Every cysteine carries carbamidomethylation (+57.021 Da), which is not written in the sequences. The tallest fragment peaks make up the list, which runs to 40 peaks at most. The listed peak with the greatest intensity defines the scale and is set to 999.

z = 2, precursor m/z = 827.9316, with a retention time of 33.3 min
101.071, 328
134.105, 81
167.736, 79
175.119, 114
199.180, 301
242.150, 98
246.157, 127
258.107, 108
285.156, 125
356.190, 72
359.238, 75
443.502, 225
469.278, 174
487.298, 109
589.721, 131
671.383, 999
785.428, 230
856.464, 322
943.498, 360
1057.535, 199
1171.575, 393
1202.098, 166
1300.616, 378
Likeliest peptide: ILQENNSANPSQIAR 99%
Modifications: none | Calculated monoisotopic mass: 1653.8434 Da | Precursor error: +3.1 ppm | Bonds covered: 11 of 14 | From protein: PPM-type phosphatase domain-containing protein (HMPREF9195_01703, A0AA87NQ92) | Position in protein: 668-682 | Observed mass: 1653.849 Da | Residues the ladder does not order: I1-Q3, P10-S11
Explained peaks: imm(Q) = 101.071, y1 = 175.119, a2 = 199.180, int. LQ = 242.150, y2 = 246.157, int. QE = 258.107, y3 = 359.238, y4 = 487.298, y6 = 671.383, y7 = 785.428, y8 = 856.464, y9 = 943.498, y10 = 1057.535, y11 = 1171.575, y12 = 1300.616

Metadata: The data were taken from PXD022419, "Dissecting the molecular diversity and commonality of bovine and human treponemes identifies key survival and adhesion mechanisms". For digestion, trypsin was used. The spectra were recorded on Q Exactive.